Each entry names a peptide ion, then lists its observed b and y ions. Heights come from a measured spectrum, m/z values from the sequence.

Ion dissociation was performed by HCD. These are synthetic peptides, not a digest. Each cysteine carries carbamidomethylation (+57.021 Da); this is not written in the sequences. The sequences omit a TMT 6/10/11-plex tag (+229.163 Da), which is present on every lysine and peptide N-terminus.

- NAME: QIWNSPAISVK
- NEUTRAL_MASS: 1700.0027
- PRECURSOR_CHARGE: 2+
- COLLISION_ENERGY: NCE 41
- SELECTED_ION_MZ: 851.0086
| m/z | intensidade | atribuição |
| --- | --- | --- |
| 358.229 | 999 | b1 |
| 471.313 | 270 | b2 |
| 376.276 | 230 | y1 |
| 562.376 | 120 | y3 |
| 771.435 | 70 | b4 |
| 475.344 | 60 | y2 |
| 657.392 | 60 | b3 |
| 675.460 | 30 | y4 |
| 843.550 | 20 | y6 |
| 858.467 | 20 | b5 |
//

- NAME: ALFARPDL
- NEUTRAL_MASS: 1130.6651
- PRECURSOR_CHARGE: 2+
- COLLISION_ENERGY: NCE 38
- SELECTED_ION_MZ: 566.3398
| m/z | intensidade | atribuição |
| --- | --- | --- |
| 500.793 | 999 | b7++ |
| 394.753 | 500 | b5++ |
| 344.182 | 260 | y3 |
| 561.360 | 250 | b3 |
| 301.207 | 166 | b1 |
| 414.291 | 166 | b2 |
| 632.397 | 135 | b4 |
| 718.388 | 94 | y6 |
| 831.472 | 94 | y7 |
| 571.320 | 42 | y5 |
| 443.279 | 31 | b6++ |
| 500.283 | 31 | y4 |
| 132.102 | 21 | y1 |
| 247.129 | 21 | y2 |
| 788.498 | 21 | b5 |
//

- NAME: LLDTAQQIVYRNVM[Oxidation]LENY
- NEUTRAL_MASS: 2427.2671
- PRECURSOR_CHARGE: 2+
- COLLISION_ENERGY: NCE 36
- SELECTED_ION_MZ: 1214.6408
| m/z | intensidade | atribuição |
| --- | --- | --- |
| 571.365 | 999 | b3 |
| 343.254 | 579 | b1 |
| 999.567 | 310 | b7 |
| 456.338 | 300 | b2 |
| 1112.651 | 250 | b8 |
| 871.509 | 220 | b6 |
| 872.501 | 220 | b13++ |
| 672.413 | 210 | b4 |
| 743.450 | 200 | b5 |
| 1211.720 | 190 | b9 |
| 822.967 | 110 | b12++ |
| 765.946 | 90 | b11++ |
| 1374.783 | 60 | b10 |
| 296.124 | 50 | y2 |
| 946.019 | 50 | b14++ |
| 1067.082 | 50 | b16++ |
| 1124.104 | 30 | b17++ |
| 1316.630 | 30 | y10 |
| 182.081 | 20 | y1 |
| 1002.561 | 20 | b15++ |
| 1054.499 | 20 | y8 |
| 1217.562 | 20 | y9 |
| 1429.714 | 20 | y11 |
| 425.167 | 10 | y3 |
| 1857.916 | 10 | y15 |
//

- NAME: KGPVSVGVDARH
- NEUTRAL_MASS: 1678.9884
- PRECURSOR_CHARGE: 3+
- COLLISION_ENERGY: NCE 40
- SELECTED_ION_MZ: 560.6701
| m/z | intensidade | atribuição |
| --- | --- | --- |
| 649.398 | 999 | b9++ |
| 383.215 | 619 | y3 |
| 464.305 | 360 | b5++ |
| 542.350 | 300 | b7++ |
| 156.077 | 240 | y1 |
| 420.789 | 210 | b4++ |
| 513.839 | 160 | b6++ |
| 322.728 | 110 | b2++ |
| 591.884 | 110 | b8++ |
| 684.916 | 80 | b10++ |
| 294.218 | 70 | b1++ |
| 654.332 | 70 | y6 |
| 840.432 | 50 | y8 |
| 371.255 | 40 | b3++ |
| 1093.575 | 40 | y11 |
| 587.428 | 30 | b1 |
| 927.603 | 30 | b5 |
| 498.242 | 20 | y4 |
| 840.571 | 20 | b4 |
//

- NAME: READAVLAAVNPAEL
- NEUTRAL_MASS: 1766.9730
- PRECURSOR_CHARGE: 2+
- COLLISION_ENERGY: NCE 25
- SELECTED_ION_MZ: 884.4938
| m/z | intensidade | atribuição |
| --- | --- | --- |
| 670.380 | 999 | b11++ |
| 818.946 | 909 | b14++ |
| 429.234 | 839 | y4 |
| 754.425 | 430 | b13++ |
| 563.825 | 370 | b9++ |
| 613.359 | 360 | b10++ |
| 1339.753 | 330 | b11 |
| 543.277 | 240 | y5 |
| 1225.710 | 200 | b10 |
| 701.378 | 170 | b4 |
| 528.306 | 140 | b8++ |
| 718.907 | 140 | b12++ |
| 871.484 | 90 | b6 |
| 1055.605 | 90 | b8 |
| 1126.642 | 90 | b9 |
| 984.568 | 70 | b7 |
| 261.145 | 60 | y2 |
| 492.787 | 50 | b7++ |
| 332.182 | 30 | y3 |
| 713.383 | 30 | y7 |
| 772.415 | 30 | b5 |
| 784.420 | 30 | y8 |
| 897.504 | 30 | y9 |
| 386.271 | 20 | b1 |
| 515.314 | 20 | b2 |
| 642.346 | 20 | y6 |
| 586.351 | 10 | b3 |
| 1067.609 | 10 | y11 |
| 1507.843 | 10 | b13 |
//

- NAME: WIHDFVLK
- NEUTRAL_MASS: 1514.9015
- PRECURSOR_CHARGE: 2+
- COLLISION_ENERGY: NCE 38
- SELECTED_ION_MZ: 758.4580
| m/z | intensidade | atribuição |
| --- | --- | --- |
| 416.250 | 999 | b1 |
| 376.276 | 539 | y1 |
| 529.334 | 509 | b2 |
| 489.360 | 470 | y2 |
| 781.419 | 450 | b4 |
| 735.497 | 440 | y4 |
| 987.582 | 270 | y6 |
| 850.524 | 250 | y5 |
| 588.428 | 190 | y3 |
| 666.393 | 140 | b3 |
| 928.488 | 140 | b5 |
| 1027.556 | 130 | b6 |
| 1100.667 | 110 | y7 |
| 391.213 | 60 | b4++ |
| 494.295 | 60 | y6++ |
| 1140.640 | 50 | b7 |
| 464.748 | 30 | b5++ |
| 550.837 | 20 | y7++ |
//

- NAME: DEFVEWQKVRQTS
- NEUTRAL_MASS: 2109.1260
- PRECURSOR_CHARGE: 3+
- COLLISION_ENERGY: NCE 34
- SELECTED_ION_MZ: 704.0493
| m/z | intensidade | atribuição |
| --- | --- | --- |
| 631.364 | 999 | y8++ |
| 345.197 | 819 | b1 |
| 621.308 | 809 | b3 |
| 474.240 | 799 | b2 |
| 849.419 | 779 | b5 |
| 720.377 | 599 | b4 |
| 760.911 | 470 | b8++ |
| 883.475 | 290 | y12++ |
| 491.257 | 260 | y4 |
| 810.445 | 260 | b9++ |
| 818.954 | 260 | y11++ |
| 590.326 | 230 | y5 |
| 695.886 | 180 | y9++ |
| 207.098 | 110 | y2 |
| 745.420 | 100 | y10++ |
| 538.325 | 90 | y7++ |
| 1035.499 | 90 | b6 |
| 947.584 | 80 | y6 |
| 1075.642 | 80 | y7 |
| 1261.721 | 80 | y8 |
| 106.050 | 70 | y1 |
| 1390.764 | 70 | y9 |
| 888.496 | 60 | b10++ |
| 1163.557 | 60 | b7 |
| 335.156 | 50 | y3 |
| 474.295 | 50 | y6++ |
| 1489.832 | 30 | y10 |
//

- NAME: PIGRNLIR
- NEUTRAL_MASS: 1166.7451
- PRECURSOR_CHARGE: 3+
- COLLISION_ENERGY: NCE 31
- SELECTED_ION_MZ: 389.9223
| m/z | intensidade | atribuição |
| --- | --- | --- |
| 175.119 | 999 | y1 |
| 384.240 | 768 | b5++ |
| 497.328 | 768 | b3 |
| 440.782 | 692 | b6++ |
| 515.330 | 461 | y4 |
| 327.223 | 384 | b1 |
| 288.203 | 307 | y2 |
| 440.307 | 307 | b2 |
| 401.287 | 230 | y3 |
| 421.272 | 77 | y7++ |
//

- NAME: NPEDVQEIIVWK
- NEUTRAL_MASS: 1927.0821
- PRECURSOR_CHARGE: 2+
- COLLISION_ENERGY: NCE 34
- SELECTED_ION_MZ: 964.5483
| m/z | intensidade | atribuição |
| --- | --- | --- |
| 344.213 | 999 | b1 |
| 562.355 | 749 | y2 |
| 685.335 | 649 | b4 |
| 376.276 | 450 | y1 |
| 661.423 | 420 | y3 |
| 774.508 | 290 | y4 |
| 1041.505 | 230 | b7 |
| 784.404 | 180 | b5 |
| 1154.589 | 180 | b8 |
| 887.592 | 140 | y5 |
| 570.308 | 130 | b3 |
| 1267.673 | 130 | b9 |
| 1243.761 | 120 | y8 |
| 912.462 | 110 | b6 |
| 1366.742 | 100 | b10 |
| 1016.634 | 90 | y6 |
| 1144.693 | 90 | y7 |
| 1584.883 | 70 | y11 |
| 441.266 | 30 | b2 |
| 792.945 | 30 | y11++ |
| 1358.788 | 30 | y9 |
| 1552.821 | 10 | b11 |
//

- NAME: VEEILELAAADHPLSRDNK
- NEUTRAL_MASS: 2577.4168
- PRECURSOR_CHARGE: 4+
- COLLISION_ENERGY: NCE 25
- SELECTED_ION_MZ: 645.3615
| m/z | intensidade | atribuição |
| --- | --- | --- |
| 726.891 | 999 | y11++ |
| 762.410 | 949 | y12++ |
| 942.535 | 729 | b6 |
| 691.373 | 599 | y10++ |
| 598.341 | 470 | y8++ |
| 700.408 | 440 | b4 |
| 655.854 | 420 | y9++ |
| 529.811 | 400 | y7++ |
| 818.952 | 330 | y13++ |
| 813.492 | 280 | b5 |
| 546.304 | 240 | y13+++ |
| 399.230 | 220 | y8+++ |
| 883.473 | 210 | y14++ |
| 484.930 | 170 | y11+++ |
| 508.609 | 160 | y12+++ |
| 589.318 | 150 | y14+++ |
| 760.912 | 120 | b12++ |
| 587.324 | 110 | b3 |
| 461.251 | 90 | y10+++ |
| 627.013 | 90 | y15+++ |
| 1055.619 | 90 | b7 |
| 1126.656 | 70 | b8 |
| 1383.757 | 70 | b11 |
| 376.276 | 50 | y1 |
| 664.707 | 40 | y16+++ |
| 940.015 | 40 | y15++ |
| 490.319 | 30 | y2 |
| 437.572 | 20 | y9+++ |
| 458.281 | 20 | b2 |
| 481.285 | 20 | y6++ |
| 697.042 | 20 | b17+++ |
| 750.736 | 20 | y18+++ |
| 1197.693 | 20 | b9 |
| 1268.730 | 20 | b10 |
| 424.743 | 10 | y5++ |
//

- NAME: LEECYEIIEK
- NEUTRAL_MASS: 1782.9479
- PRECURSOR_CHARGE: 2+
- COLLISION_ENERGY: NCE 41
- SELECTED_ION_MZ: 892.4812
| m/z | intensidade | atribuição |
| --- | --- | --- |
| 1053.476 | 999 | b6 |
| 376.276 | 679 | y1 |
| 343.254 | 669 | b1 |
| 472.297 | 659 | b2 |
| 601.339 | 609 | b3 |
| 761.370 | 579 | b4 |
| 505.318 | 450 | y2 |
| 924.433 | 380 | b5 |
| 618.402 | 240 | y3 |
| 1166.560 | 240 | b7 |
| 731.486 | 170 | y4 |
| 860.529 | 80 | y5 |
| 1023.592 | 60 | y6 |
| 1279.644 | 40 | b8 |
//

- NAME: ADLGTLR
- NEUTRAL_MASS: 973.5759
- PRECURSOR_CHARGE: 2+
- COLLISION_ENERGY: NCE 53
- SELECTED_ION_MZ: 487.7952
| m/z | intensidade | atribuição |
| --- | --- | --- |
| 416.234 | 999 | b2 |
| 175.119 | 619 | y1 |
| 586.340 | 310 | b4 |
| 529.318 | 210 | b3 |
| 559.356 | 190 | y5 |
| 301.207 | 170 | b1 |
| 288.203 | 60 | y2 |
| 446.272 | 40 | y4 |
| 687.387 | 20 | b5 |
//